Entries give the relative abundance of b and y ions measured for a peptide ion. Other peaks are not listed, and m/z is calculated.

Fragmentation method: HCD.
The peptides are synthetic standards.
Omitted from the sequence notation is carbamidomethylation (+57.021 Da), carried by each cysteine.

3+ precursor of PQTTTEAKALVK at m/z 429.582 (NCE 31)
"147.113","9692" [y1] / "226.119","10000" [b2] / "246.181","4050" [y2] / "279.702","1276" [y5++] / "315.221","4290" [y6++]
"327.166","3655" [b3] / "359.265","1967" [y3] / "428.214","1539" [b4] / "429.222","901" [b8++] / "430.302","7773" [y4]
"464.740","3062" [b9++] / "480.790","1832" [y9++] / "521.282","1243" [b10++] / "529.262","735" [b5] / "531.314","4214" [y10++]
"558.397","4028" [y5] / "595.343","924" [y11++] / "629.434","6045" [y6] / "658.304","2161" [b6] / "729.341","1935" [b7]
"758.477","3184" [y7] / "857.436","1069" [b8] / "859.525","4668" [y8] / "928.473","1039" [b9] / "960.572","1841" [y9]
"1041.557","361" [b10] / "1061.620","655" [y10]

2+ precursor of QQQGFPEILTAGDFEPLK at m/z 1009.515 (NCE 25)
"147.113","193" [y1] / "257.124","1505" [b2] / "357.250","1843" [y3] / "385.183","673" [b3] / "442.204","424" [b4]
"486.292","217" [y4] / "589.273","2349" [b5] / "633.361","734" [y5] / "686.326","64" [b6] / "715.382","1041" [y13++]
"748.388","169" [y6] / "788.917","157" [y14++] / "805.409","1245" [y7] / "815.368","147" [b7] / "817.427","56" [y15++]
"876.446","1028" [y8] / "881.457","390" [y16++] / "928.452","306" [b8] / "945.486","162" [y17++] / "977.494","1979" [y9]
"1041.536","215" [b9] / "1090.578","2162" [y10] / "1142.584","55" [b10] / "1203.662","909" [y11] / "1213.621","57" [b11]
"1332.705","387" [y12] / "1429.757","10000" [y13] / "1576.826","427" [y14] / "1633.847","991" [y15] / "1761.906","400" [y16]

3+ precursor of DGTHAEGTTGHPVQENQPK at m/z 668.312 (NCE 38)
"147.113","1819" [y1] / "173.056","406" [b2] / "244.166","10000" [y2] / "274.103","364" [b3] / "306.125","232" [b6++]
"372.224","348" [y3] / "411.162","3794" [b4] / "464.194","709" [b10++] / "470.248","2717" [y8++] / "482.199","4243" [b5]
"486.267","1696" [y4] / "532.723","1523" [b11++] / "538.778","400" [y9++] / "581.250","540" [b12++] / "611.242","2191" [b6]
"615.310","1897" [y5] / "617.812","205" [y11++] / "630.784","991" [b13++] / "668.263","1036" [b7] / "694.813","914" [b14++]
"696.847","620" [y13++] / "743.368","4104" [y6] / "759.334","632" [b15++] / "761.368","801" [y14++] / "769.311","684" [b8]
"796.887","1143" [y15++] / "816.356","828" [b16++] / "842.437","2183" [y7] / "870.359","371" [b9] / "880.385","236" [b17++]
"927.380","2356" [b10] / "939.489","7812" [y8] / "1064.439","1085" [b11] / "1133.570","219" [y10]